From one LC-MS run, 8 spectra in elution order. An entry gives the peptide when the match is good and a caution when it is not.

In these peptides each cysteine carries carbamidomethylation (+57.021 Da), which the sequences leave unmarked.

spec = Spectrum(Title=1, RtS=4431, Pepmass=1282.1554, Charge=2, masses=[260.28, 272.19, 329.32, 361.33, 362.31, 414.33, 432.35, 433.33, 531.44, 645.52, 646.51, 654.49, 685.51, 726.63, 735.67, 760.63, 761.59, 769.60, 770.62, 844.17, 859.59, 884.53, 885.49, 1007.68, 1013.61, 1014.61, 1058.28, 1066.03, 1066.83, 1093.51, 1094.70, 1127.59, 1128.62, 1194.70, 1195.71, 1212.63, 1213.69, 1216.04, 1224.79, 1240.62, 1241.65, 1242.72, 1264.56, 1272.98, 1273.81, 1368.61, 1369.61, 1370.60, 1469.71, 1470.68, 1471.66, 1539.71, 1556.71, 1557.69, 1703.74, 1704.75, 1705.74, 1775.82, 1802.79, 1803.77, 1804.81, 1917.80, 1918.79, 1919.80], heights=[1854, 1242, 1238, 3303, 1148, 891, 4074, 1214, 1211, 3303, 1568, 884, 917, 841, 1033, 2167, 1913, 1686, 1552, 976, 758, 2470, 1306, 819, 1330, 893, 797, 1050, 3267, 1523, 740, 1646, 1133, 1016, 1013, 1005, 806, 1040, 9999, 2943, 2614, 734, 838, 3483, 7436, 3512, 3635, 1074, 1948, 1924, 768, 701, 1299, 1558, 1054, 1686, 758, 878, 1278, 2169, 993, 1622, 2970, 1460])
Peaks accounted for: {"y2 +LK": 260.28, "y3 +T": 361.33, "y4 +A": 432.35, "y5 +V": 531.44, "y6 +N": 645.52, "y7 +D": 760.63, "y8 +V": 859.59, "y10 +SF": 1093.51, "y11 +T": 1194.70, "b3 +DGV": 272.19, "b6 +LLR": 654.49, "b7 +D": 769.60, "b8 +D": 884.53, "b9 +E": 1013.61, "b10 +N": 1127.59, "b11 +L": 1240.62, "b12 +Q": 1368.61, "b13 +T": 1469.71, "b13 2+": 735.67, "b14 +S": 1556.71, "b15 +F": 1703.74, "b16 +V": 1802.79, "b17 +D": 1917.80, "y4-H2O": 414.33, "b14-NH3": 1539.71, "prec-H2O 2+": 1272.98, "y3 M+1": 362.31, "y4 M+1": 433.33, "y6 M+1": 646.51, "b8 M+1": 885.49, "b9 M+1": 1014.61, "y10 M+1": 1094.70, "b10 M+1": 1128.62, "b11 M+1": 1241.65, "b12 M+1": 1369.61, "b13 M+1": 1470.68, "b14 M+1": 1557.69}
Peptide: DGVLLRDDENLQTSFVDNVATLK selected as M+1
P(correct): 0.80
Also possible: DGVLLRDDENLQ(+0.98)TSFVDNVATLK, probability 0.05
Species: Homo sapiens

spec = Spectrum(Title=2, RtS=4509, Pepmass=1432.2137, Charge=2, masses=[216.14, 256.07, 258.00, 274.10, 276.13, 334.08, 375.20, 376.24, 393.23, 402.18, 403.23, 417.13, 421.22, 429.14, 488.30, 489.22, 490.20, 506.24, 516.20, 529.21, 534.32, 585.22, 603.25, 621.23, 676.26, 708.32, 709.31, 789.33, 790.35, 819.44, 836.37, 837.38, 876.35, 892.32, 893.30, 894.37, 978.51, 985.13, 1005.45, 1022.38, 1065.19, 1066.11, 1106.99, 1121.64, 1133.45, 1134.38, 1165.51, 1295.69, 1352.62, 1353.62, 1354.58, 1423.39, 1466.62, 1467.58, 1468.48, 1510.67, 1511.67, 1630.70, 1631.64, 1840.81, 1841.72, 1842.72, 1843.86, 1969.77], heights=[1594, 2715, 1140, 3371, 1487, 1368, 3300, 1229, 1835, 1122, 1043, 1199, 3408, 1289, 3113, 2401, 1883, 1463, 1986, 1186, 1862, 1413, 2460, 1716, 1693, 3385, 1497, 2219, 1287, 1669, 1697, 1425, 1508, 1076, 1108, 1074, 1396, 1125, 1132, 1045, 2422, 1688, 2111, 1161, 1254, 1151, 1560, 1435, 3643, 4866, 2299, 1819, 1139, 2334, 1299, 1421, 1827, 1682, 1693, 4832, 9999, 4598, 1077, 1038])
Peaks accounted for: {"y2 +EK": 276.13, "y3 +V": 375.20, "y4 +I": 488.30, "y6 +GY": 708.32, "y7 +Q": 836.37, "y11": 1295.69, "y12 +G": 1352.62, "y13 +D": 1467.58, "y14 +Y": 1630.70, "y16 +PI": 1840.81, "y17 2+ +K": 985.13, "y19 2+ +WS": 1121.64, "y20 2+ +S": 1165.51, "b3 +SSV": 274.10, "b4 +F": 421.22, "b5 +L": 534.32, "b6 +S": 621.23, "b8 +WS": 894.37, "b9 +K": 1022.38, "b13": 1510.67, "y7-NH3": 819.44, "b3-H2O": 256.07, "b5-H2O": 516.20, "b6-H2O": 603.25, "b7-H2O": 789.33, "b8-H2O": 876.35, "b9-NH3": 1005.45, "a4": 393.23, "a5": 506.24, "y6 M+1": 709.31, "b7-H2O M+1": 790.35, "y13 M+1": 1468.48, "y14 M+1": 1631.64}
Peptide: SSVFLSWSKPIYDGGCEIQGYIVEK selected as M+1
P(correct): 0.98
Also possible: none close
Elemental formula: C131H196N30O40S
Cleavages seen: 15 of 24
Species: Homo sapiens

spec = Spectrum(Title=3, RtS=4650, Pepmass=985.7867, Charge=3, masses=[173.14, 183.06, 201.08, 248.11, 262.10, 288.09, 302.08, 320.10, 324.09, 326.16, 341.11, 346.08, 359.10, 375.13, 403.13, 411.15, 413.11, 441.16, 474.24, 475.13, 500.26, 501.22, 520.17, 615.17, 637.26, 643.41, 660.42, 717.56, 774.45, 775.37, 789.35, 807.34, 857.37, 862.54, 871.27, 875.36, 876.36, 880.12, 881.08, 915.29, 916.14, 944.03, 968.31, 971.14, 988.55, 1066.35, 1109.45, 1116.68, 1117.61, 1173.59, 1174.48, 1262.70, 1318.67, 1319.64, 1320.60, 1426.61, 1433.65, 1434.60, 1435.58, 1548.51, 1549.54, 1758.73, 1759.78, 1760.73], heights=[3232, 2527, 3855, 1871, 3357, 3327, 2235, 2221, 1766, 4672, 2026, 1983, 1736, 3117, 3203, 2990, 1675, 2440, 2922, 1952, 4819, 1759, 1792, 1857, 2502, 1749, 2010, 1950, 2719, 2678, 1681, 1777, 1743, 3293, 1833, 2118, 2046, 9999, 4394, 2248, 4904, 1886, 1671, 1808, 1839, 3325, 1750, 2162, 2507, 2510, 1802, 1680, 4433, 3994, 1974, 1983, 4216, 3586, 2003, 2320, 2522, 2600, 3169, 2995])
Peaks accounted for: {"y2 +DK": 262.10, "y3 +I": 375.13, "y4 +V": 474.24, "y5 +Y": 637.26, "y6 +H": 774.45, "y7 +T": 875.36, "y8 +I": 988.55, "y9 +E": 1117.61, "y12 +GGS": 1318.67, "y13 +N(+0.98)": 1433.65, "y13 2+": 717.56, "y16 +PLD": 1758.73, "y16 2+": 880.12, "y17 2+ +A": 915.29, "y19 2+ +WD": 1066.35, "y20 2+ +T": 1116.68, "b2 +AE": 201.08, "b3 +S": 288.09, "b7 2+": 413.11, "y7-H2O": 857.37, "b2-H2O": 183.06, "b7-H2O": 807.34, "a2": 173.14, "y12 M+1": 1319.64, "y13 M+1": 1434.60, "y16 M+1": 1759.78}
Peptide: AESCYLTWDAPLDN(+0.98)GGSEITHYVIDK
P(correct): 0.60
Also possible: none close

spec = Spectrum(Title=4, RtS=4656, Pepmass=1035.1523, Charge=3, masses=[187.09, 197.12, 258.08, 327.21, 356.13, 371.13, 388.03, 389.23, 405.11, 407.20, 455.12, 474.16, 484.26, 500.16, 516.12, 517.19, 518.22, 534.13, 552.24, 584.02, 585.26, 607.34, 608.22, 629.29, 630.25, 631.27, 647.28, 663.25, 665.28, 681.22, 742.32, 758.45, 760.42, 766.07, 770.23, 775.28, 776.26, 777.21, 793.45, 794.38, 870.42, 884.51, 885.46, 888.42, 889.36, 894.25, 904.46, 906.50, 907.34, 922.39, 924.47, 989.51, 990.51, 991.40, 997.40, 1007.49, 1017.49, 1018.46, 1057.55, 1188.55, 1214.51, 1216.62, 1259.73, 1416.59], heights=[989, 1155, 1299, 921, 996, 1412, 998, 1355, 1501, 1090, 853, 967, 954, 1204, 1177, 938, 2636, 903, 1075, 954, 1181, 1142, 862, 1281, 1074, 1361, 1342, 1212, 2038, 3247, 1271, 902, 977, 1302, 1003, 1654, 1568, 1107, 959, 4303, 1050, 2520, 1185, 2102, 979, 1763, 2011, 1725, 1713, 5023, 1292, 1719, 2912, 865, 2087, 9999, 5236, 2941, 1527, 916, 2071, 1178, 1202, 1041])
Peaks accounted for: {"y3 +FVK(+14.02)": 407.20, "y5 +EA": 607.34, "y6 +Y": 770.23, "y7 +N": 884.51, "y8 +I": 997.40, "y10 +GC": 1214.51, "y13 2+ +DSN": 766.07, "y15 2+ +QE": 894.25, "b9": 1057.55, "b10 +M": 1188.55, "b11 +A": 1259.73, "b16 2+": 888.42, "y3-H2O": 389.23, "b2-H2O": 197.12, "a2": 187.09, "y7 M+1": 885.46}
Peptide: LTEDEVEKLMAGQEDSNGCINYEAFVK(+14.02)
P(correct): 0.25
Also possible: LTEDEVEKLMAGQEDSNGCINYE(+14.02)AFVK, probability 0.05

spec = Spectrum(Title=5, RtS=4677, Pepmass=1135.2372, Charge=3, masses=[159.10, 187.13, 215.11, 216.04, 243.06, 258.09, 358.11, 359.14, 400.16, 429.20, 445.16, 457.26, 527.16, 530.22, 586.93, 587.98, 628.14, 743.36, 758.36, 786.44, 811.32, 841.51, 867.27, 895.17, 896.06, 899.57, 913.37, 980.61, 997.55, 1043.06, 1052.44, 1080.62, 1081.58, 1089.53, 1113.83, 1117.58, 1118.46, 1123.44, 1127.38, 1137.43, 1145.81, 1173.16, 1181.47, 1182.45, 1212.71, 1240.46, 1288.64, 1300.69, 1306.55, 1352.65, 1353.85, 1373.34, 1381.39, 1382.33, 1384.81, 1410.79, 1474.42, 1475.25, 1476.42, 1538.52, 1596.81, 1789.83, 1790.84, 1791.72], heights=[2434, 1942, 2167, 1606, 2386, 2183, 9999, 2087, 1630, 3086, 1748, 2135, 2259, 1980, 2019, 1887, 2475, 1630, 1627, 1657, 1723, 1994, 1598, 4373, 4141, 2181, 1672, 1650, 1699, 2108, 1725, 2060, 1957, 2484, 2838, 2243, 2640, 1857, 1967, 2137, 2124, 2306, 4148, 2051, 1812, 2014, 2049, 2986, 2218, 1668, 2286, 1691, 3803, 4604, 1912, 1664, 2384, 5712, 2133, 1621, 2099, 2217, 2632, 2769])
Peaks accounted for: {"y13": 1352.65, "y17": 1789.83, "y17 2+": 895.17, "y20 2+ +TWT": 1089.53, "y22 2+ +AL": 1181.47, "y26 2+": 1381.39, "y27 2+ +W": 1474.42, "b2 +IE": 243.06, "b3 +D": 358.11, "b4 +V": 457.26, "b23 2+": 1240.46, "y2-H2O": 258.09, "y20-H2O 2+": 1080.62, "b14-H2O": 1596.81, "a2": 215.11, "a4": 429.20, "y7 or b7-H2O": 811.32, "imm(W)": 159.10, "b3 M+1": 359.14, "y17 M+1": 1790.84}
Peptide: IEDVWGENVALTWTPPKDDGNAAITGYTIQ(+0.98)K
P(correct): 0.75
Also possible: none close

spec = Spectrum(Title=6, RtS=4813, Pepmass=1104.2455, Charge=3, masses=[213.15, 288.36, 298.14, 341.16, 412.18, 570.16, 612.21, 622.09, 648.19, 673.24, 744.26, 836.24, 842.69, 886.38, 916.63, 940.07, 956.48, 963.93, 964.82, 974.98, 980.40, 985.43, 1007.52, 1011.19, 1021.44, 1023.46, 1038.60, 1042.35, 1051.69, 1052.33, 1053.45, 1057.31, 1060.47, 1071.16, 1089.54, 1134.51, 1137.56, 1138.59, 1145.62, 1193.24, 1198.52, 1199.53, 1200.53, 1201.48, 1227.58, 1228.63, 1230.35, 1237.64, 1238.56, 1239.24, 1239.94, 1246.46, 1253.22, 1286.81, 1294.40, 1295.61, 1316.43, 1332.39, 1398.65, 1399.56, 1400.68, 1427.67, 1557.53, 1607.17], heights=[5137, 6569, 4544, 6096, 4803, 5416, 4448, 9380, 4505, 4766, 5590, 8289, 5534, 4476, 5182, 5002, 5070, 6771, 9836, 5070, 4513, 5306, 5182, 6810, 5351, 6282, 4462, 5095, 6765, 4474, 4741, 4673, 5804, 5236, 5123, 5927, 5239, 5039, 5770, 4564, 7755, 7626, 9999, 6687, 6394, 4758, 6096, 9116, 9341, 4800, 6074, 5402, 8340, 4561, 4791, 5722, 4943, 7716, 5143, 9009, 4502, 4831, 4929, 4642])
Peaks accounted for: {"y2 +LR": 288.36, "y10": 1198.52, "y12 +EA": 1398.65, "y22 2+": 1237.64, "b7": 622.09, "b13": 1200.53, "b19 2+": 956.48, "b20 2+ +E": 1021.44, "b9 or b17 2+": 836.24, "b13 M+1": 1201.48}
Peptide: AGVGEHADVPGPIIVEEKLEAPDIDLDLELR selected as M+1
P(correct): 0.25
Also possible: none close

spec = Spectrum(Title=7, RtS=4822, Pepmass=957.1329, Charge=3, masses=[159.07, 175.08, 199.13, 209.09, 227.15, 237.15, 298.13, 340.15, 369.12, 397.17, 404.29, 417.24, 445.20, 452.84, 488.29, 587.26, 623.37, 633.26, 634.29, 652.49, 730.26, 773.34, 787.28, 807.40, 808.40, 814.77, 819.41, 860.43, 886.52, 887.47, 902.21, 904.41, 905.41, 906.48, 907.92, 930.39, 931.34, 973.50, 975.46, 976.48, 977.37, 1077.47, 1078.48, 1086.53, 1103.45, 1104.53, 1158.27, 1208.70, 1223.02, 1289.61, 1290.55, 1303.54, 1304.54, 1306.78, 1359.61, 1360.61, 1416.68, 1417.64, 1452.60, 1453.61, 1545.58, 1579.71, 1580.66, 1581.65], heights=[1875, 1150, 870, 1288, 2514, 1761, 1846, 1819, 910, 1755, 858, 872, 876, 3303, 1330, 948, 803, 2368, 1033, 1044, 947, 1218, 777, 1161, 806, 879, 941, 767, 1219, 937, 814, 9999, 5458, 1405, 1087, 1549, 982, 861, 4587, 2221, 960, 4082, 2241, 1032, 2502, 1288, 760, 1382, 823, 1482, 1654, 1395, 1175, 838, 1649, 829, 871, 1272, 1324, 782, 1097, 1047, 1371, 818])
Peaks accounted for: {"y1 +R": 175.08, "y5": 623.37, "y7 +PS": 807.40, "y7 2+": 404.29, "y8 +P": 904.41, "y8 2+": 452.84, "y9 +A": 975.46, "y9 2+": 488.29, "y11 +WQ(+0.98)": 1290.55, "b2 +HV": 237.15, "b6": 633.26, "b7 +P": 730.26, "b9 +EA": 930.39, "b10 +F": 1077.47, "b12 +PE": 1303.54, "b12 2+": 652.49, "b13 +L": 1416.68, "b14 +Y": 1579.71, "y10-H2O": 1086.53, "b4-H2O": 445.20, "a2": 209.09, "imm(W)": 159.07, "b6 M+1": 634.29, "y8 M+1": 905.41, "b9 M+1": 931.34, "y9 M+1": 976.48, "b10 M+1": 1078.48, "b12 M+1": 1304.54}
Peptide: HVPEAVPEAFPELYWQ(+0.98)APPSYLGDR
P(correct): 0.65
Also possible: HVPEAVPEAFPELYWQAPPSYLGDR selected as M+1, probability 0.25
Species: Homo sapiens

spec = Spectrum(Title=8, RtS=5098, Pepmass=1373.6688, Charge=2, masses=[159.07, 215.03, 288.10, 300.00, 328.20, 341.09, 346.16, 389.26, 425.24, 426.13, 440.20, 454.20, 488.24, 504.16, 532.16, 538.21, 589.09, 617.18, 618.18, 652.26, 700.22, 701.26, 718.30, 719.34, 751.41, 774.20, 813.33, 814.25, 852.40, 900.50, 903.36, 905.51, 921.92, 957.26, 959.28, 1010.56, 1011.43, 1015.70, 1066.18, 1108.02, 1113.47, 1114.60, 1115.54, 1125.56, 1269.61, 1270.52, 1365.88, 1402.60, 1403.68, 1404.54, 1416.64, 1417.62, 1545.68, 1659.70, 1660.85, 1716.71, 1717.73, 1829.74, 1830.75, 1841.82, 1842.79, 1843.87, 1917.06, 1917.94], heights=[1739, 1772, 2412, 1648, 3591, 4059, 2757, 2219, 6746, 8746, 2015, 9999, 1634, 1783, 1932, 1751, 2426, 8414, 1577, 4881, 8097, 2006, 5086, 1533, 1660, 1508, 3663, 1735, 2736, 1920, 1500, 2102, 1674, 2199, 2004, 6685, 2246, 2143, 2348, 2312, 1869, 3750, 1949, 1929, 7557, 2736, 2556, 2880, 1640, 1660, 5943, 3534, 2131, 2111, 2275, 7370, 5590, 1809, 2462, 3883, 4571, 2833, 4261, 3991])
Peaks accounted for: {"y3 +IEK": 389.26, "y7": 903.36, "y9 +PI": 1113.47, "b3 +MTL": 346.16, "b4 +W": 532.16, "b5 +W": 718.30, "b9": 1114.60, "b16": 1841.82, "b2-H2O": 215.03, "b3-H2O": 328.20, "b5-H2O": 700.22, "a4": 504.16, "imm(W)": 159.07, "b5-H2O M+1": 701.26, "b5 M+1": 719.34, "b9 M+1": 1115.54, "b16 M+1": 1842.79}
Peptide: MTLWWDAPLNDGCAPITHYIIEK selected as M+2
P(correct): 0.50
Also possible: MTLWWDAPLN(+0.98)DGCAPITHYIIEK selected as M+1, probability 0.10

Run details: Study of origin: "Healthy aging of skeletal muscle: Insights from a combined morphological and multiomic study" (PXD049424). The sample was obtained from Homo sapiens. Experimental condition: material: skeletal muscle biopsy; clinical group: healthy (no neuromuscular disorder); extract: whole tissue protein lysate, tryptic digest. Digestion protease: trypsin. Precursors were fragmented using HCD; instrument: Orbitrap Fusion Lumos. Fragment masses are of low resolution, good to about 0.5 m/z.